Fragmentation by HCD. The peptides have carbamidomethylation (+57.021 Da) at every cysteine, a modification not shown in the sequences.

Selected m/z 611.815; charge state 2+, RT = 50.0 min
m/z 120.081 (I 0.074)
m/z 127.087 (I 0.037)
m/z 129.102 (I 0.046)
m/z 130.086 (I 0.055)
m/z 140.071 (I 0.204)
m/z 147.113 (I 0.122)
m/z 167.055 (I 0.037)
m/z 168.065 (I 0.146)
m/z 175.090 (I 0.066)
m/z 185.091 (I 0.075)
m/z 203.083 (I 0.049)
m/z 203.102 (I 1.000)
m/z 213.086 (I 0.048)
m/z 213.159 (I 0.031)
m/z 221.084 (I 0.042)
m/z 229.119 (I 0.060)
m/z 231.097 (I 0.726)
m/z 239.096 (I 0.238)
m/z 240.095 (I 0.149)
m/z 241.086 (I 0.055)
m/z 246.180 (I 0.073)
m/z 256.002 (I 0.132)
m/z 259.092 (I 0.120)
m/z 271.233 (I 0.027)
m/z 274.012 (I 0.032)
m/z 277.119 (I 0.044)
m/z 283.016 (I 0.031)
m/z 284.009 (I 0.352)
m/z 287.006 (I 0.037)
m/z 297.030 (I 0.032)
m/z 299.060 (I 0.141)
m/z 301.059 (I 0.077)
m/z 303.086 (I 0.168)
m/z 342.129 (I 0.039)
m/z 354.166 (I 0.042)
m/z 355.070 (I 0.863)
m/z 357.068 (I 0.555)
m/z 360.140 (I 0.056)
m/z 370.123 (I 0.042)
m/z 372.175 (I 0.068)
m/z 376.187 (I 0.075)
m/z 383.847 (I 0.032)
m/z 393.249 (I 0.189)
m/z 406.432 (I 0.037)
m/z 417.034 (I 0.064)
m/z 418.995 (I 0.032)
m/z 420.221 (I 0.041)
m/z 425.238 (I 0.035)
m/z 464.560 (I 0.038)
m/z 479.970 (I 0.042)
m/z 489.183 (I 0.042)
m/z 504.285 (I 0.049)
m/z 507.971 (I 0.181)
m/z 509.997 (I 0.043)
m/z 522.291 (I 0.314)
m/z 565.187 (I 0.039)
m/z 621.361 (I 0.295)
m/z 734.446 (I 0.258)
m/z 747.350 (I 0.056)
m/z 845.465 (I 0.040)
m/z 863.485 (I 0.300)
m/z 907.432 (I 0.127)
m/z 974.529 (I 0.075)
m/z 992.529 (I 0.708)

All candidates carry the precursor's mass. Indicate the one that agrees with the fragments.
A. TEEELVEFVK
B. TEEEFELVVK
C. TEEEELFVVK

The answer is A.

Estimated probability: 0.99
Fragment assignments: y1+ 147.113, y2+ 246.180, y3+ 393.249, y4+ 522.291, y5+ 621.361, y6+ 734.446, y7+ 863.485, y8+ 992.529, b2+ 231.097, b3+ 360.140, b4+ 489.183, y1-H2O+ 129.102, y1-NH3+ 130.086, y4-H2O+ 504.285, y8-H2O+ 974.529, b2-H2O+ 213.086, b3-H2O+ 342.129, a2+ 203.102, int. LV 213.159, int. VE 229.119, int. EE 259.092, int. EF 277.119, int. EEL-H2O 354.166, int. EEL 372.175, int. VEF 376.187, immonium F 120.081